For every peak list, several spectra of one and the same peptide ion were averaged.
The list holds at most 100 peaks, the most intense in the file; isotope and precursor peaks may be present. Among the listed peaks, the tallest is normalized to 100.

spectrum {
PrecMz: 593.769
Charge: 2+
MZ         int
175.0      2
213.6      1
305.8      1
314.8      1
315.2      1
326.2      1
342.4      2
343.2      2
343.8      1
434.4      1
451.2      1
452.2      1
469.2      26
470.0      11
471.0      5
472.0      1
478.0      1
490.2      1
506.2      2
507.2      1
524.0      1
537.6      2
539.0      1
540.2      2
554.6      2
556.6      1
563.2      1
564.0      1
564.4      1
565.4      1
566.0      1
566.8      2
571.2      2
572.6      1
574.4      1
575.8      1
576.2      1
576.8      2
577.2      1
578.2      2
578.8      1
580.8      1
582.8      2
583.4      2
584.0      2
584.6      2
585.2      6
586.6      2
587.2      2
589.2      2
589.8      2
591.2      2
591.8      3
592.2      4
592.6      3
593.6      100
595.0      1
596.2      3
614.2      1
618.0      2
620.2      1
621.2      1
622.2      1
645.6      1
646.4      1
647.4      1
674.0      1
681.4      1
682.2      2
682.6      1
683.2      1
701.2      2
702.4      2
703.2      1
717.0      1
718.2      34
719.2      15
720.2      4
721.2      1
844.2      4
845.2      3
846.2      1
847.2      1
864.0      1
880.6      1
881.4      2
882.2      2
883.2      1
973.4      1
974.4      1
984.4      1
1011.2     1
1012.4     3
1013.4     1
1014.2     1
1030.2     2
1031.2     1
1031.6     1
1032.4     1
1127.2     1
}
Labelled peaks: y1 +R 175.0; y3 +YM 469.2; y6 +YPD 844.2; y7 +E 973.4; b3 +RGE 343.2; b4 +Y 506.2; b6 +PD 718.2; b7 +Y 881.4; y3-18 451.2; b3-17 326.2; a3 315.2; b6 M+1 719.2; y6 M+1 845.2
Best candidate: RGEYPDYMR [99%]
Modifications: none | Bonds covered: 6 of 8 | Residues whose order the peaks leave open: R1-G2, P5-D6

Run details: The biological source of the sample is Danio rerio. Ion dissociation was performed by CID. Low-resolution MS/MS; allow 0.5 m/z on fragment masses.